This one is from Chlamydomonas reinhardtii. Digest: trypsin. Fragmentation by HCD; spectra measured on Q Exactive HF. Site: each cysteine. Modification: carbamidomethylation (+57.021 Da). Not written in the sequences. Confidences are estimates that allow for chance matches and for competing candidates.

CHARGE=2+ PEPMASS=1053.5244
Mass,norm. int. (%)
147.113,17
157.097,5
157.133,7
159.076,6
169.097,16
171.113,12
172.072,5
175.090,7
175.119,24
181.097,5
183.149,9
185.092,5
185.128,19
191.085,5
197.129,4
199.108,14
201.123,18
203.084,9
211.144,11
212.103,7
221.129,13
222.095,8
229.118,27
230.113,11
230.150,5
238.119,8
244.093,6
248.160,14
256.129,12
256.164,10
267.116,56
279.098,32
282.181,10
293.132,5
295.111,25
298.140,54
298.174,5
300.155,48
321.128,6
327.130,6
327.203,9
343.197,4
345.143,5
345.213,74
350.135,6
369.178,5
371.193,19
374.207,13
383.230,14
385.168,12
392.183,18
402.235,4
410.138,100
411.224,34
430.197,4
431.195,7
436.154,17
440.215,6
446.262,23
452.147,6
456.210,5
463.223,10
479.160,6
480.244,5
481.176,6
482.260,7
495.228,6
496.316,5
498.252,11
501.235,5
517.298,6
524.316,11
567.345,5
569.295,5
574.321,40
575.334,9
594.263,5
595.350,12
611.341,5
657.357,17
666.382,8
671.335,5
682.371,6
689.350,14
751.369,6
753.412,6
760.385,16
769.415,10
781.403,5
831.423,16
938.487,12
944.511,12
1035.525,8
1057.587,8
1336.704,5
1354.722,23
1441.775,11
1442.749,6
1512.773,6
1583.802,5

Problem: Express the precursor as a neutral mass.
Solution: 2105.034 Da, calculated as (m/z − 1.00728) × 2.

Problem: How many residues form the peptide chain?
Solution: Peptide length = 21 residues.

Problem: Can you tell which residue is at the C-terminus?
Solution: K (lysine).

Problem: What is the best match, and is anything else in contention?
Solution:
  MYDLAASPAEILAADGATPTK (99%)

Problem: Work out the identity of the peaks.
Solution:
y_1	147.113
y_2	248.160
y_3	345.213
y_4	446.262
y_5	517.298
y_6	574.321
y_7	689.350
y_8	760.385
y_9	831.423
y_10	944.511
y_11	1057.587
y_14	1354.722
y_16	1512.773
b_2	295.111
b_3	410.138
b_5	594.263
y_2-H2O	230.150
y_3-H2O	327.203
y_7-H2O	671.335
y_14-H2O	1336.704
a_2	267.116
internal-AAS-H2O	212.103
internal-AAS	230.113
internal-ASP-H2O	238.119
internal-ADG	244.093
internal-ASP	256.129
internal-LAA	256.164
internal-PAE	298.140
internal-DLA	300.155
internal-LAAS	343.197
internal-DGAT	345.143
internal-DLAA	371.193
internal-YDL	392.183
internal-PAEI	411.224

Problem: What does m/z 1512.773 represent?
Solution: The identity of the m/z 1512.773 peak is y_16: the last 16 residues (ASPAEILAADGATPTK), charge 1+.

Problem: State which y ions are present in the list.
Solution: y1, y2, y3, y4, y5, y6, y7, y8, y9, y10, y11, y14 and y16.

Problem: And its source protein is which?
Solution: Uncharacterized protein (CHLRE_09g392867v5, A0A2K3DCH9), residues 2869 to 2889 (shared; other genes: 1).